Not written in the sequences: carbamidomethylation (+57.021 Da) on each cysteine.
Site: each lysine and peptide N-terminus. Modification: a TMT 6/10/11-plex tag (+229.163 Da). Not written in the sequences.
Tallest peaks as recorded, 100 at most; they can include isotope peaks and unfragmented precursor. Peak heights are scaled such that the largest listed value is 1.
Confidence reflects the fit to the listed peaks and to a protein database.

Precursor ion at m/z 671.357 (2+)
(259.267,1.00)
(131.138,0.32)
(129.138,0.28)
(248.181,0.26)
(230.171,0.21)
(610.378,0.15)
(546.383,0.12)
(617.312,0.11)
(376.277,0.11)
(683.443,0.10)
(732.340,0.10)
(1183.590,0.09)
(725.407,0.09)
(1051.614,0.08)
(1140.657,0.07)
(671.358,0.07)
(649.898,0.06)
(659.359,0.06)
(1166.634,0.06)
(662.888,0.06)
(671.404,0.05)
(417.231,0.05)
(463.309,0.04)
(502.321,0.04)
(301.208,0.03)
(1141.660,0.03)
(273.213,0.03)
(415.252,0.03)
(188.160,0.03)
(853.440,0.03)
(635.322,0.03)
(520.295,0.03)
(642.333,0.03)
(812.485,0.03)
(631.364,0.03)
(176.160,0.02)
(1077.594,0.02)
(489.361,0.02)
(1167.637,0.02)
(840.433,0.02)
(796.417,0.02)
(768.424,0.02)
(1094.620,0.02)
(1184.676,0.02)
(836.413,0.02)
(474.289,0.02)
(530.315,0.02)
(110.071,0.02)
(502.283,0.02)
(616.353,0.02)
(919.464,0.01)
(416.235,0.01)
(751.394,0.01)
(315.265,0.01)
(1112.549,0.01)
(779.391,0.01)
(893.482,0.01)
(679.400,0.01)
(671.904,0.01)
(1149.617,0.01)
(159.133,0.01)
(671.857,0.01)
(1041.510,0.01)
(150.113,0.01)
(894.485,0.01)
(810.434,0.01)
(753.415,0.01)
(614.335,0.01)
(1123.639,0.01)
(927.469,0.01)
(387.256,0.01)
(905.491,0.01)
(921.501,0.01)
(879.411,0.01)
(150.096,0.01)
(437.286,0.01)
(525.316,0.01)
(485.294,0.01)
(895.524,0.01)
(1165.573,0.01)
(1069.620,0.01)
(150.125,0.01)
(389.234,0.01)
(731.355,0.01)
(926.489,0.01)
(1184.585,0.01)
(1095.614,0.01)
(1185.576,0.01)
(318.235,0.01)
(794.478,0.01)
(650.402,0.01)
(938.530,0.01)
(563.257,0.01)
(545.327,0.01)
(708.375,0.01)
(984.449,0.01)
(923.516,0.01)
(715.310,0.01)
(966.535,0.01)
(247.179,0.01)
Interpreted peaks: 131.138 reporter ion; 129.138 reporter ion; 230.171 cleaved tag; 610.378 y3; 617.312 b4; 376.277 y1; 732.340 b5; 725.407 y4; 671.358 parent^2; 463.309 y2; 301.208 b1; 273.213 a1; 415.252 b2; 840.433 y5; 474.289 a3; 502.283 b3; 671.857 parent^2 isotope; 1041.510 y7; 927.469 y6; 387.256 a2; 879.411 b6; 708.375 y4-NH3; 715.310 b5-NH3
Leading candidate: ANSN[+0.9840]N[+0.9840]FSK 0.99
Modified residues: deamidation on N4 and deamidation on N5
Molecular formula: C52[13C]8H94N12[15N]2O20
Share of listed intensity explained: 36%
Protein match: Small, acid-soluble spore protein gamma-type (sspE, P07784)
Location: 2-9
Protein's organism: Bacillus subtilis

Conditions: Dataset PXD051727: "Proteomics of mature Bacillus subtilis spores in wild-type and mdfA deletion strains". Species: Bacillus subtilis PY79. The sample: strain: PY79; material: mature spores; extract: high pH reversed-phase peptide fraction; fraction: 4. Peptides were produced with trypsin as the protease. Instrument of acquisition: Orbitrap Fusion.